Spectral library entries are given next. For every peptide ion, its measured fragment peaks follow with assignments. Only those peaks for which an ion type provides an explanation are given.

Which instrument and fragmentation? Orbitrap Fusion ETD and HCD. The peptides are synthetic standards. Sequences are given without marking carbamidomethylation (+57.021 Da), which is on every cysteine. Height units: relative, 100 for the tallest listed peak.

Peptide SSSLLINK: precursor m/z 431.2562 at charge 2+
129.10 <54.0%> y1-H2O
130.09 <29.1%> y1-NH3
147.08 <79.9%> a2
147.11 <54.8%> y1
157.06 <17.2%> b2-H2O
173.13 <25.2%> int(SL-CO)
175.07 <51.5%> b2
183.11 <9.8%> int(SL-H2O)
199.18 <7.9%> int(LL-CO)
201.12 <19.2%> int(SL)
227.17 <12.5%> int(LL)
228.13 <10.8%> int(IN)
244.09 <34.1%> b3-H2O
244.13 <15.3%> y2-NH3
244.17 <7.6%> y4(2+)
261.16 <79.6%> y2
262.10 <6.4%> b3
296.20 <3.1%> int(SLL-H2O)
314.21 <33.2%> int(SLL)
335.22 <16.6%> y6-H2O(2+)
341.22 <3.7%> int(LIN)
356.23 <3.3%> y3-H2O
357.18 <10.0%> b4-H2O
374.24 <61.5%> y3
378.74 <2.8%> y7-H2O(2+)
401.24 <2.9%> int(SSLL)
427.29 <7.2%> int(SLLI)
487.32 <81.4%> y4
600.41 <39.9%> y5
669.43 <2.8%> y6-H2O
687.44 <100.0%> y6
774.47 <17.2%> y7
Match probability: 0.99

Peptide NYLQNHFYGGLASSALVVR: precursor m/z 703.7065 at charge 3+
101.07 <4.3%> imm. Q
110.07 <6.2%> imm. H
120.08 <25.4%> imm. F
136.08 <43.9%> imm. Y
175.12 <19.4%> y1
185.13 <5.3%> int(LA)
242.15 <4.3%> int(LQ)
250.12 <71.2%> a2
274.19 <11.9%> y2
278.11 <27.3%> b2
373.26 <6.7%> y3
391.20 <17.2%> b3
486.34 <26.5%> y4
557.38 <28.9%> y5
597.78 <5.9%> b10(2+)
598.27 <4.6%> b10(2+)+i
644.41 <45.0%> y6
731.44 <100.0%> y7
738.91 <5.4%> y14(2+)
802.48 <69.3%> y8
850.95 <12.7%> y16-H2O(2+)
851.45 <15.0%> y16-NH3(2+)
859.95 <6.1%> y16(2+)
899.43 <5.7%> b7-H2O
908.00 <6.2%> y17-NH3(2+)
916.50 <37.0%> y17(2+)
917.00 <48.0%> y17(2+)+i
972.59 <4.9%> y10
1029.61 <30.1%> y11
1030.60 <5.0%> y11+i
1192.67 <15.1%> y12
1193.67 <17.0%> y12+i
1194.52 <31.4%> b10
1307.62 <4.6%> b11
1339.73 <7.0%> y13
Match probability: 0.90

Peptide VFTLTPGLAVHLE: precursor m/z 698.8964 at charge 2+
102.05 <1.7%> imm. E
110.07 <7.9%> imm. H
120.08 <29.3%> imm. F
143.12 <1.8%> int(GL-CO)
171.11 <3.5%> int(GL)
185.13 <2.3%> int(LA)
187.14 <5.9%> int(TL-CO)
197.13 <6.2%> int(TL-H2O)
215.14 <13.8%> int(TL)
219.15 <28.3%> a2
231.11 <2.6%> int(FT-H2O)
237.14 <1.5%> int(VH)
243.13 <1.8%> y2-H2O
247.14 <19.8%> b2
249.12 <6.2%> int(FT)
251.15 <6.8%> int(HL)
298.18 <7.6%> int(TLT-H2O)
316.19 <7.5%> int(TLT)
330.18 <18.8%> b3-H2O
339.20 <3.4%> int(PGLA)
341.22 <2.6%> int(GLAV)
348.19 <20.4%> b3
398.20 <26.6%> y3
418.24 <9.1%> y8(2+)
438.27 <3.4%> int(PGLAV)
443.26 <10.1%> b4-H2O
463.26 <2.9%> int(FTLT)
497.27 <3.8%> y4
544.31 <8.5%> b5-H2O
562.32 <2.0%> b5
566.82 <9.4%> y11-H2O(2+)
568.31 <7.4%> y5
575.33 <15.3%> int(PGLAVH)
640.36 <2.0%> y12-H2O(2+)
681.39 <3.7%> y6
689.89 <3.7%> prec-H2O(2+)
738.42 <6.3%> y7
835.47 <100.0%> y8
918.50 <6.8%> y9-H2O
936.52 <29.6%> y9
1049.59 <7.0%> y10
1132.63 <3.1%> y11-H2O
1150.64 <16.8%> y11
Match probability: 0.99